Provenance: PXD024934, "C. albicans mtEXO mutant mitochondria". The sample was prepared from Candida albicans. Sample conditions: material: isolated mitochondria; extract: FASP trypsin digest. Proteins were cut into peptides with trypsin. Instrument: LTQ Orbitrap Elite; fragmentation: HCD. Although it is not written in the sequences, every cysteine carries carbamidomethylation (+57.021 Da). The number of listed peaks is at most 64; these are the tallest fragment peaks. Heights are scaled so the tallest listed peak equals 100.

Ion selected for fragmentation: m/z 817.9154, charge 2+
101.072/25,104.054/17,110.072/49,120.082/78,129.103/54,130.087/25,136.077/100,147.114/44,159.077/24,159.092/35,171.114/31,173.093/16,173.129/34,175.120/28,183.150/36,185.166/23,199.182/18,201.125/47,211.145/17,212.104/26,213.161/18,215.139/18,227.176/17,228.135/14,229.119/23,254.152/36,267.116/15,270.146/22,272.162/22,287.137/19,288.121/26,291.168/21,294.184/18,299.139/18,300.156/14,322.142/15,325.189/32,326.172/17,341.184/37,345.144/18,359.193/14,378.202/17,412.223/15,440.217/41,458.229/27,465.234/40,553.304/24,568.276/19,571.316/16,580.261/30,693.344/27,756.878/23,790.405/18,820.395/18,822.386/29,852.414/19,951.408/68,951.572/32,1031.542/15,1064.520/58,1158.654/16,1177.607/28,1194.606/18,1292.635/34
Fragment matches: 147.114: y1 | 291.168: y3 | 378.202: y4 | 465.234: y5 | 580.261: y6 | 693.344: y7 | 822.386: y8 | 1064.520: y10 | 1177.607: y11 | 1292.635: y12 | 171.114: b2 | 272.162: b3 | 458.229: b5 | 571.316: b6 | 129.103: y1-H2O | 130.087: y1-NH3 | 254.152: b3-H2O | 325.189: b4-H2O | 440.217: b5-H2O | 553.304: b6-H2O | 288.121: int. TAD | 300.156: int. ADL | 345.144: int. GTAD
Candidate: LGTADLIEELDSSGSK (99%)
Modified residues: none
Monoisotopic mass: 1633.8047 Da
Explained intensity: 39%
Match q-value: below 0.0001
Protein: T-complex protein 1 subunit delta (CAALFM_C402780WA, A0A1D8PLN3)
Position in protein: 360-375
Protein's organism: Candida albicans